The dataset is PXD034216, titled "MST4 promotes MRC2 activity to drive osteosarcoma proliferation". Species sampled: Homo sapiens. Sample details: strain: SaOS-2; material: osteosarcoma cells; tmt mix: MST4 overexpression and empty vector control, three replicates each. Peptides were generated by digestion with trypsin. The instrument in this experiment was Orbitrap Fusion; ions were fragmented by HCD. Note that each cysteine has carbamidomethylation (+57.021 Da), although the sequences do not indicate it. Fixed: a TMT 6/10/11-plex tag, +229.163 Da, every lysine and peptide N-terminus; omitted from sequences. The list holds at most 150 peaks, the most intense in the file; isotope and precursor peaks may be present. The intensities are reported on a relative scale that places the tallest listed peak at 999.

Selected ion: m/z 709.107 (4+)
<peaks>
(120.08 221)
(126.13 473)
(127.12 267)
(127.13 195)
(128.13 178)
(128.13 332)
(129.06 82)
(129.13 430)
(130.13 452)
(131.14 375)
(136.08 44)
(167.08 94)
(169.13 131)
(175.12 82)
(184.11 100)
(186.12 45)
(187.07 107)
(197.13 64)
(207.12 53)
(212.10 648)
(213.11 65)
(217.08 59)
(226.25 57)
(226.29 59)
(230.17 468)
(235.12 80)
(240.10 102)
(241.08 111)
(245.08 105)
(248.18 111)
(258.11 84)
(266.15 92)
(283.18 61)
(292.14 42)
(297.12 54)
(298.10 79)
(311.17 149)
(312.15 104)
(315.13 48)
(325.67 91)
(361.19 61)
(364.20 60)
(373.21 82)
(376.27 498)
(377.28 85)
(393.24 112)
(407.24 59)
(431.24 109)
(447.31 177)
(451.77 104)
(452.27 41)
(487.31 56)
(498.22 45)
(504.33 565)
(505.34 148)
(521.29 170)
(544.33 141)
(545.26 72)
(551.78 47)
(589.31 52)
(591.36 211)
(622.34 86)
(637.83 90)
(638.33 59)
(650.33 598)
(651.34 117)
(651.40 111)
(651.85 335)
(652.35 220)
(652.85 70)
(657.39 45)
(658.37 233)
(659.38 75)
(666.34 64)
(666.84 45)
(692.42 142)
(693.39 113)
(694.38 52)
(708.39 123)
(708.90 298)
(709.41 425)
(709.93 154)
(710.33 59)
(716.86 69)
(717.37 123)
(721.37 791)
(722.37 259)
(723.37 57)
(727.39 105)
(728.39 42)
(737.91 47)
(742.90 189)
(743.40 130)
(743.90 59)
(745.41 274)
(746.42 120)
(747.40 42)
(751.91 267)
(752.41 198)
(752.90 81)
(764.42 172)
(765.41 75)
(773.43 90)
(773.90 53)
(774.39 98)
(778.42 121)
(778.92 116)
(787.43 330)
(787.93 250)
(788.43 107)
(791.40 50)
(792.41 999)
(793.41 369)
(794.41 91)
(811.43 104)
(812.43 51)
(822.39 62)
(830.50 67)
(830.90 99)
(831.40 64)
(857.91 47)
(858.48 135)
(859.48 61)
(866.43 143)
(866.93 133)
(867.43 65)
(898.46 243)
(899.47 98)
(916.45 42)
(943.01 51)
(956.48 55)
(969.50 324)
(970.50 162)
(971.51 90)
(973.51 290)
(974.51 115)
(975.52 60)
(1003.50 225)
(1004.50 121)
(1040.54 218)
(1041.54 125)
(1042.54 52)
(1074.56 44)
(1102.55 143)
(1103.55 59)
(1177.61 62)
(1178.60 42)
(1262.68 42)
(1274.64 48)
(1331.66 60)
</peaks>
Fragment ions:
- imm F, 120.08
- reporter ion, 126.13
- reporter ion, 127.12
- reporter ion, 127.13
- reporter ion, 128.13
- reporter ion, 128.13
- int. GA, 129.06
- reporter ion, 129.13
- reporter ion, 130.13
- reporter ion, 131.14
- imm Y, 136.08
- int. PN-CO, 184.11
- int. PH-CO, 207.12
- int. PN, 212.10
- tag ion, 230.17
- int. PH, 235.12
- int. QE-H2O, 240.10
- int. QE, 258.11
- int. GPH, 292.14
- int. PNV, 311.17
- y1, 376.27
- y1 iso1, 377.28
- b1, 393.24
- y2, 447.31
- y3-NH3, 487.31
- y3, 504.33
- y3 iso1, 505.34
- b2, 521.29
- y9(2+), 589.31
- a3, 622.34
- y10(2+), 637.83
- y10(2+) iso1, 638.33
- b3, 650.33
- y4, 651.40
- y11(2+), 666.34
- y11(2+) iso1, 666.84
- y12(2+), 716.86
- b4, 721.37
- b4 iso1, 722.37
- b5-H2O, 774.39
- b5, 792.41
- b5 iso1, 793.41
- b5 iso2, 794.41
- y5, 811.43
- y5 iso1, 812.43
- y14-NH3(2+), 822.39
- y14(2+), 830.90
- y14(2+) iso1, 831.40
- y15-NH3(2+), 857.91
- y15(2+), 866.43
- y15(2+) iso1, 866.93
- y15(2+) iso2, 867.43
- y6, 898.46
- y6 iso1, 899.47
- y7, 969.50
- y7 iso1, 970.50
- y7 iso2, 971.51
- b7, 1003.50
- b7 iso1, 1004.50
- y8, 1040.54
- y8 iso1, 1041.54
- y8 iso2, 1042.54
- y10, 1274.64
- y11, 1331.66
Leading candidate: YQEAAPNVANNTGPHAASCFGAK
Confidence in the match: secure, 99%
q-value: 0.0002 | Order not shown by the fragments: P6-N7